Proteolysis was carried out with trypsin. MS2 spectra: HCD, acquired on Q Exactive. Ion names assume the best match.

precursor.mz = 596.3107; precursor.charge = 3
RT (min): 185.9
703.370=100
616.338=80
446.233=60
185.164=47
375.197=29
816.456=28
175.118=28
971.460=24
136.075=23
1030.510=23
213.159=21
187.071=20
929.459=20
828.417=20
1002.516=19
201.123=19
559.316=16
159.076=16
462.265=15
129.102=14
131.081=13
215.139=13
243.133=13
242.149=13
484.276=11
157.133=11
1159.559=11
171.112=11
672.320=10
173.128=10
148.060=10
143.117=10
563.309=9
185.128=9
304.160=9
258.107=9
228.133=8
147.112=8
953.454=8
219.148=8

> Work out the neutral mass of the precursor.
It comes to 1785.910 Da, via (m/z − 1.00728) × 3.

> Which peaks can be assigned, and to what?
175.118 -> y1 | 304.160 -> y2 | 375.197 -> y3 | 446.233 -> y4 | 559.316 -> y5 | 616.338 -> y6 | 703.370 -> y7 | 816.456 -> y8 | 1002.516 -> y10 | 213.159 -> b2 | 672.320 -> b7 | 971.460 -> b10 | 953.454 -> b10-H2O | 185.164 -> a2 | 143.117 -> internal-IG-CO | 157.133 -> internal-LA-CO | 159.076 -> internal-AD-CO | 171.112 -> internal-IG | 173.128 -> internal-SL-CO | 185.128 -> internal-LA | 187.071 -> internal-AD | 201.123 -> internal-SL | 215.139 -> internal-EL-CO | 242.149 -> internal-IGA | 243.133 -> internal-EL

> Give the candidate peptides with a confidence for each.
1) VIGADESLGELSGLAAER	confident

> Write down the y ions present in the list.
y1, y2, y3, y4, y5, y6, y7, y8 and y10.

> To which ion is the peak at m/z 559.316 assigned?
m/z 559.316 is assigned as y5, that is, the last 5 residues (LAAER), charge 1+.

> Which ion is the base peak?
The peak at m/z 703.370 is assigned to y7, which represents the last 7 residues (SGLAAER), charge 1+.